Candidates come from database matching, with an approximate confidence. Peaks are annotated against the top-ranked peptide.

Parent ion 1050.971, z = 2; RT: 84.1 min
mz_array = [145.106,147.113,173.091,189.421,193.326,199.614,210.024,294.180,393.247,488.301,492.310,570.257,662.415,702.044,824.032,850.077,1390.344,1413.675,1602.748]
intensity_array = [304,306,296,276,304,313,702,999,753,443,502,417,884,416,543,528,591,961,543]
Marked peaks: y1 +K (147.113); y2 +F (294.180); y3 +V (393.247); y4 +V (492.310); y6 +GL (662.415); y12 (1413.675); b2 +AT (173.091)
Sequences that fit:
* ATANSNENDEDYDGLVVFK (confidence 90%)
Mods: none
Monoisotopic mass: 2099.9284 Da
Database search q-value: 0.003
Neutral mass: 2099.927 Da
Stretches of unproven order: A1-T2, A3-E7, N8-D13, G14-L15

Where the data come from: For digestion, trypsin was used. The spectra come from Q Exactive, and fragmentation was by HCD.